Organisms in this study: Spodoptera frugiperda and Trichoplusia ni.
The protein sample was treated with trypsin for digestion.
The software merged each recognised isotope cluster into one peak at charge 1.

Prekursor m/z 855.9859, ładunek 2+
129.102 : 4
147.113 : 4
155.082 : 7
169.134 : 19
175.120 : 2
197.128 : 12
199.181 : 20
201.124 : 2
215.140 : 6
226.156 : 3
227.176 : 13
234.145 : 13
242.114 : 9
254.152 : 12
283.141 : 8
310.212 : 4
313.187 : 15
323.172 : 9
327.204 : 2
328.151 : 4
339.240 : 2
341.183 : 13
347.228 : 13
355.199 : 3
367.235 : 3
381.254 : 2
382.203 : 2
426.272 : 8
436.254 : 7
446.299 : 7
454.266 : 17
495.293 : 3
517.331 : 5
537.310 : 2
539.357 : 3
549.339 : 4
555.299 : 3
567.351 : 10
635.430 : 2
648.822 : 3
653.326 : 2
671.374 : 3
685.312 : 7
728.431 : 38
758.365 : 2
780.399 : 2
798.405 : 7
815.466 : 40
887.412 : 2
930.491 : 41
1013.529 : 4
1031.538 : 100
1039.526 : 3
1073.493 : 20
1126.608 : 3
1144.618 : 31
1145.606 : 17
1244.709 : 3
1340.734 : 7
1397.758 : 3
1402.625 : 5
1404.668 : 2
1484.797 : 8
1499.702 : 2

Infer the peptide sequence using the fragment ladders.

The precursor's neutral mass is 1709.957 Da, given m/z 855.9859 and charge 2+.

Reading from the C-terminal end, the y series starts at water plus a proton (19.018):
y1 147.113: +128.095 = K
y2 234.145: +87.032 = S
y3 347.228: +113.083 = L/I
y4 446.299: +99.071 = V
y5 517.331: +71.032 = A
y7 728.431: +211.100 = a gap (could be N + P, in either order)
y8 815.466: +87.035 = S
y9 930.491: +115.025 = maybe D
y10 1031.538: +101.047 = T
y11 1144.618: +113.080 = L/I
y13 1340.734: +196.116 = a gap (could be P + V, in either order)
y14 1397.758: +57.024 = G
y15 1484.797: +87.039 = S
The last y ion falls 226.17 short of MH+, which corresponds to maybe L/I + L/I

The b ions, taken from the N-terminus, build up from a proton (1.007):
b2 227.176: +226.169 = maybe L/I + L/I
b ion 567.351: +340.175 = residues not identified by this step

Reading, N- to C-terminus: [226.169]SG[196.116]LT[115.025]S[211.100]AVLSK (unresolved stretches are given as masses). L = Leu or Ile.

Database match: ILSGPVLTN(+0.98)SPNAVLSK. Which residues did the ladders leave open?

The gap of 226.169 is IL, calculated 226.168.
The gap of 196.116 is PV, calculated 196.121.
The gap of 115.025 is N(+0.98), calculated 115.027.
The gap of 211.100 is PN, calculated 211.096.
The peptide's calculated mass is 1709.956 Da.

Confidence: 0.99
Peak assignments:
147.113: y1 +K
234.145: y2 +S
347.228: y3 +L
446.299: y4 +V
517.331: y5 +A
728.431: y7 +PN
815.466: y8 +S
930.491: y9 +N(+0.98)
1031.538: y10 +T
1144.618: y11 +L
1340.734: y13 +PV
1397.758: y14 +G
1484.797: y15 +S
227.176: b2 +IL
567.351: b6
129.102: y1-H2O
1013.529: y10-H2O
1126.608: y11-H2O
549.339: b6-H2O
199.181: a2
539.357: a6
155.082: internal GP
169.134: internal PV-CO
197.128: internal PV
201.124: internal LS
215.140: internal LT
242.114: internal SGP
254.152: internal GPV
283.141: internal PNA
310.212: internal PVL
341.183: internal SGPV
355.199: internal LSGP
367.235: internal GPVL
495.293: internal PNAVL